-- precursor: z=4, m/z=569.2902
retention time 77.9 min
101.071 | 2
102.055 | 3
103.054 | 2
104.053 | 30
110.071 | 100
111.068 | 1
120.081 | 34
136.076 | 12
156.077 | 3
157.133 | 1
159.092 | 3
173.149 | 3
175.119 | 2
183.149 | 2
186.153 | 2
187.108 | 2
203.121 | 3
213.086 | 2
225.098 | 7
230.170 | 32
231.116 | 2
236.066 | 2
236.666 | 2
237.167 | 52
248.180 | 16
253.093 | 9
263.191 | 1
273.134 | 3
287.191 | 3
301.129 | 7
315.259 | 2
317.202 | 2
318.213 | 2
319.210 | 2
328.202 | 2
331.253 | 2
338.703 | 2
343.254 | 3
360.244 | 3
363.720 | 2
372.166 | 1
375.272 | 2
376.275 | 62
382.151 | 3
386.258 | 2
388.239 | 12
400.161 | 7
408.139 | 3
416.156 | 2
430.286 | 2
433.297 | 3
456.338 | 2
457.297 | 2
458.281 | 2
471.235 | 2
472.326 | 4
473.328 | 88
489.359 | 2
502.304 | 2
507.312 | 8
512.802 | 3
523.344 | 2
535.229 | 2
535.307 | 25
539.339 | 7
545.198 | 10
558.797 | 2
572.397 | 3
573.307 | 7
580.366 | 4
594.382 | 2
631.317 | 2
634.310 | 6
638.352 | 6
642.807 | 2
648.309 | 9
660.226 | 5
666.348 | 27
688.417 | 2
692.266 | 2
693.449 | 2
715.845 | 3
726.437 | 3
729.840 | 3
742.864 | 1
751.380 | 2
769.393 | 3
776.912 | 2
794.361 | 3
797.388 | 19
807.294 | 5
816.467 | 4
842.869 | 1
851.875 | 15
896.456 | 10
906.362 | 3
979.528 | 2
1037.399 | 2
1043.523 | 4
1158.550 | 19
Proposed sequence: [TMT6plex]-GTFMMVFDHYEDVPK[TMT6plex] - 99%
PTMs: a TMT 6/10/11-plex tag on the N-terminus and a TMT 6/10/11-plex tag on K15 | Calculated monoisotopic mass: 2273.1266 Da | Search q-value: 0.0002 | Precursor neutral mass: 2273.132 Da | Stretches of unproven order: none
Interpreted peaks: {"y1": 376.275, "y2": 473.328, "y2(2+)": 237.167, "y3": 572.397, "y5": 816.467, "y6": 979.528, "y7(2+)": 558.797, "b1": 287.191, "b2": 388.239, "b3": 535.307, "b4": 666.348, "b5": 797.388, "b6": 896.456, "b7": 1043.523, "b8": 1158.550, "b9(2+)": 648.309, "b10(2+)": 729.840, "b11(2+)": 794.361, "b12(2+)": 851.875, "b12-H2O(2+)": 842.869, "a2": 360.244, "a3": 507.312, "a4": 638.352, "a5": 769.393, "internal MV-CO": 203.121, "internal DH-CO": 225.098, "internal MV": 231.116, "internal DH": 253.093, "internal HY-CO": 273.134, "internal HY": 301.129, "internal FDH": 400.161, "internal YED": 408.139, "internal DHY": 416.156, "internal DHYE": 545.198, "E immonium": 102.055, "M immonium": 104.053, "H immonium": 110.071, "F immonium": 120.081, "Y immonium": 136.076, "intact tag": 230.170}

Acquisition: Enzymatic digestion was performed using trypsin. Spectra were acquired by HCD fragmentation; the instrument was Q Exactive.